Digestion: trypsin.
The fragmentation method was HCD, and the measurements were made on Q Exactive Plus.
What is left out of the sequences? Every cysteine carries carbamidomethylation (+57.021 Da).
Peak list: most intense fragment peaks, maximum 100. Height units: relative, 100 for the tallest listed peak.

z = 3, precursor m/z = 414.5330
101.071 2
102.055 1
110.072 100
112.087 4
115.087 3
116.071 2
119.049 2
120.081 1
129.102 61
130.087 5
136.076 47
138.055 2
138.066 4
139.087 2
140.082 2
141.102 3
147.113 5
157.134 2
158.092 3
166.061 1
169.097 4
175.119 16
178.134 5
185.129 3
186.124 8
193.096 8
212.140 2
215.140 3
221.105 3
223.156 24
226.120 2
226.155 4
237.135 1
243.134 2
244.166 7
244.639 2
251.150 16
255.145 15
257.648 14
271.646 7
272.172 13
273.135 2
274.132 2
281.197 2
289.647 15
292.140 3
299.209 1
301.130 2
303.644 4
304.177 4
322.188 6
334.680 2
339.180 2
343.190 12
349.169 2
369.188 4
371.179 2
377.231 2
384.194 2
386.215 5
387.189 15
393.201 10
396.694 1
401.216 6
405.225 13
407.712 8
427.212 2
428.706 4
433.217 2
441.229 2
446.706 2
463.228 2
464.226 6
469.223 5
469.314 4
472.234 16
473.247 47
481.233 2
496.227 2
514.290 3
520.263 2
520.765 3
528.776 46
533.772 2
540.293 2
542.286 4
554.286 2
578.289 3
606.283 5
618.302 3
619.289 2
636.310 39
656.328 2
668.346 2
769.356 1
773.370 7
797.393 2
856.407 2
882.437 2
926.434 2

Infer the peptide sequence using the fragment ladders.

The precursor has m/z 414.5330 and charge 3+, which gives a neutral mass of 1240.577 Da.

y ladder, read from the C-terminal end, beginning with water plus a proton (19.018):
y1 175.119: +156.101 = R
y2 272.172: +97.053 = P
y3 386.215: +114.043 = N
y4 473.247: +87.032 = S
y5 636.310: +163.063 = Y
y6 773.370: +137.060 = H
From the last y ion up to MH+: 468.21 = a gap of unknown composition

b series, N-terminal residue first, counted from a proton (1.007):
b2 251.150: +250.143 = a gap that may be H + L/I (this step gives no order)
b3 322.188: +71.038 = A
b4 469.223: +147.035 = M(+15.99)
b5 606.283: +137.060 = H

Together the steps give [250.143 Da]AM[Oxidation]HYSNPR, with each open stretch written as its mass.

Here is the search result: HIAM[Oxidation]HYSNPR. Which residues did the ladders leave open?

HI accounts for the 250.143 gap (calc. 250.143).
Peptide mass: 1240.577 Da (calculated).

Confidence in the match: 0.99
What each peak is: 110.072 is H immonium; 112.087 is R-NH3 immonium; 136.076 is Y immonium; 157.134 is int(IA-CO); 158.092 is y1-NH3; 175.119 is y1; 185.129 is int(IA); 223.156 is a2; 251.150 is b2; 255.145 is y2-NH3; 272.172 is y2; 273.135 is int(HY-CO); 301.130 is int(HY); 303.644 is b5++; 304.177 is b3-H2O; 322.188 is b3; 369.188 is y3-NH3; 386.215 is y3; 387.189 is y6++; 393.201 is p-CH4SO+++; 405.225 is b4-CH4SO; 441.229 is a4; 464.226 is y8-CH4SO++; 469.223 is b4; 473.247 is y4; 496.227 is y8++; 542.286 is b5-CH4SO; 578.289 is a5; 606.283 is b5; 618.302 is y5-H2O; 619.289 is y5-NH3; 636.310 is y5; 773.370 is y6; 856.407 is y7-CH4SO